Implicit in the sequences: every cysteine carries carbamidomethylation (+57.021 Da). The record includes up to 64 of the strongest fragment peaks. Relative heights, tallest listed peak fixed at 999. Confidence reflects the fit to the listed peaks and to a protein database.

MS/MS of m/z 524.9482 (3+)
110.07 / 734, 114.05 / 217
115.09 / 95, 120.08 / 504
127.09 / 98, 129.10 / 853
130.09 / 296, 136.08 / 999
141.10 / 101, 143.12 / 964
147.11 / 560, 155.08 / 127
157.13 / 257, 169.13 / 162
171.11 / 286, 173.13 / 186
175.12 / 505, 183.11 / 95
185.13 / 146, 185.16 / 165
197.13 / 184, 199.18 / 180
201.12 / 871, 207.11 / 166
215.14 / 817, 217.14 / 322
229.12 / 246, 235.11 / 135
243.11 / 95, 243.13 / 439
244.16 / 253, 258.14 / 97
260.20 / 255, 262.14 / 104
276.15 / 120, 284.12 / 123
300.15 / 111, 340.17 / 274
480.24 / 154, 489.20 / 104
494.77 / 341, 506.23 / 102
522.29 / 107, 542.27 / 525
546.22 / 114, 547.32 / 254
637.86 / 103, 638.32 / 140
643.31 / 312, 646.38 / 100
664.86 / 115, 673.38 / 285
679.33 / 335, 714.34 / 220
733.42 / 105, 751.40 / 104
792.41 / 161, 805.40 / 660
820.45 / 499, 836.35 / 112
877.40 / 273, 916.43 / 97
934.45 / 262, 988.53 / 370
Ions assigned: 175.12: y1 +R, 542.27: y4 +GYF, 679.33: y5 +H, 340.17: y5++, 792.41: y6 +L, 988.53: y8 +PV, 494.77: y8++, 114.05: b1 +(ac)-A, 664.86: y11-NH3++, 110.07: H immonium, 120.08: F immonium, 136.08: Y immonium
Assignment: (ac)-ANQTKPVLHGYFR - almost certain
PTMs: acetylation on the N-terminus | Formula: C72H109N21O19 | Theoretical neutral mass: 1571.8209 Da | Intensity explained: 28% | Protein match: Maleylacetoacetate isomerase (GSTZ1, A0A671U8C5) | Organism: Sparus aurata

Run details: The sample was taken from Sparus aurata. Sample conditions: material: skin mucus; treatment: hypoxia. Protein cleavage by trypsin. Spectrometer: Q Exactive.